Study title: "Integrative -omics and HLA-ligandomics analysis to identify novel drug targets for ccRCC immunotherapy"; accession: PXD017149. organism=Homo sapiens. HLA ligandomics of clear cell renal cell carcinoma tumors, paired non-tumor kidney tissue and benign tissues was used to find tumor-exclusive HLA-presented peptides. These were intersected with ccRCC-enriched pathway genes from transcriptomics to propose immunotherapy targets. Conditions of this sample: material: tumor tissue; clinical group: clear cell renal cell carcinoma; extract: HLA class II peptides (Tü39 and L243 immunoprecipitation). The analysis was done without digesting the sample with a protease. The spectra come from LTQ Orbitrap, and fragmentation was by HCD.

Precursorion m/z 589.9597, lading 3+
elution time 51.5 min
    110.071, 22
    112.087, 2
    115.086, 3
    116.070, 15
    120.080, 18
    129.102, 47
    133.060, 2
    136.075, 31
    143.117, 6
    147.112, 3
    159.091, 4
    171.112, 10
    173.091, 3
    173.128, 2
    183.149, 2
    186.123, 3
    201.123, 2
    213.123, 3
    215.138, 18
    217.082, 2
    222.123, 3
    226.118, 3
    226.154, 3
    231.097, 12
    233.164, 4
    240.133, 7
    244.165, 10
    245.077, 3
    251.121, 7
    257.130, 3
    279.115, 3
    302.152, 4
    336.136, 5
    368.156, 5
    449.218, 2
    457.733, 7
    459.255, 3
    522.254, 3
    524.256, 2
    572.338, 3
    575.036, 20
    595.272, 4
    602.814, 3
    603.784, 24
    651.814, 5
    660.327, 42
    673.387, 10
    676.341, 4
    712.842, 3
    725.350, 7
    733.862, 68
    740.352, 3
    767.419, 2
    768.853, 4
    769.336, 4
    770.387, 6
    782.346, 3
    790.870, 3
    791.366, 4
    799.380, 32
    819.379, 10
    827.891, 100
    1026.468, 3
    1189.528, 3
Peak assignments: 231.097 y2 +PD; 368.156 y3 +H; 524.256 y4 +R; 457.733 y7++ +YAR; 522.254 y8++ +E; 603.784 y9++ +Y; 660.327 y10++ +L; 733.862 y11++ +F; 799.380 y12++ +M; 827.891 y13++ +G; 171.112 b2 +LG; 302.152 b3 +M; 449.218 b4 +F; 1026.468 y8-NH3; 1189.528 y9-NH3; 595.272 y9-NH3++; 651.814 y10-NH3++; 725.350 y11-NH3++; 790.870 y12-NH3++; 819.379 y13-NH3++; 143.117 a2; 251.121 int MF-CO; 279.115 int MF; 336.136 int GMF; 110.071 H immonium; 112.087 R-NH3 immonium; 120.080 F immonium; 136.075 Y immonium; 791.366 y12-NH3++ isotope
Top hit: LGMFLYEYARRHPD, probability 99%
PTMs: none
Formula: C81H118N22O21S
Calculated mass: 1766.8563 Da
Precursor error: +0.6 ppm
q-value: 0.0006
Source protein: Albumin (ALB, P02768)
Protein's organism: Homo sapiens
Measured neutral mass: 1766.857 Da